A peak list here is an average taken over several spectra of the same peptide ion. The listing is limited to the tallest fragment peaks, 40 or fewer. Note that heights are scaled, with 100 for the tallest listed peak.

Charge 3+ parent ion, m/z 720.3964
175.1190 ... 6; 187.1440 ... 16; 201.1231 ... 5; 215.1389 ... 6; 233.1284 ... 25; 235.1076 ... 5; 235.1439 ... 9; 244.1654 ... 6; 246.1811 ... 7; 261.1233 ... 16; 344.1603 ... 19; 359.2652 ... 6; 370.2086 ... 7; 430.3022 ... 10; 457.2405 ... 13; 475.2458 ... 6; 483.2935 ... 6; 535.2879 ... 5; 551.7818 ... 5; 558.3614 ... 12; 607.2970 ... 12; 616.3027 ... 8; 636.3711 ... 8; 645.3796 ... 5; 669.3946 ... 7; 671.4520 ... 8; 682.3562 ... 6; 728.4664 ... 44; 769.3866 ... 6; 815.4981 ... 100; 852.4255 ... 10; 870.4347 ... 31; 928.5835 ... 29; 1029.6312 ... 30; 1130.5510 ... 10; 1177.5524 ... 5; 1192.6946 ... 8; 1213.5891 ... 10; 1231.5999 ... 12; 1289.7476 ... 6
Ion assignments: y2 +VK 246.1811; y3 +L 359.2652; y4 +A 430.3022; y5 +Q 558.3614; y6 +I 671.4520; y7 +G 728.4664; y8 +S 815.4981; y9 +I 928.5835; y10 +T 1029.6312; y11 +Y 1192.6946; y12 +P 1289.7476; y12^2 645.3796; b4 535.2879; b5 +F 682.3562; b6 +S 769.3866; b7 +T 870.4347; b9 +PY 1130.5510; b10 +T 1231.5999; b10^2 616.3027; y12-H2O^2 636.3711; b7-H2O 852.4255; b8-H2O^2 475.2458; b10-H2O 1213.5891; b10-H2O^2 607.2970; int TI-CO 187.1440; int IS 201.1231; int TI 215.1389; int PY-CO 233.1284; int FS 235.1076; int PY 261.1233; int GIQA 370.2086
Candidates:
#1 KKYDFSTPYTISGIQALVK - near certain, 99%
Formula: C101H159N23O29
Monoisotopic mass: 2158.1674 Da
Matched intensity: 86%
Backbone bonds with an ion: 14 of 18
Protein match: L-cystine-binding protein TcyJ (tcyJ, P0AEM9)
Protein positions: 116-134
Species: Escherichia coli

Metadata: Taxonomy: Escherichia coli. The fragments were produced by HCD.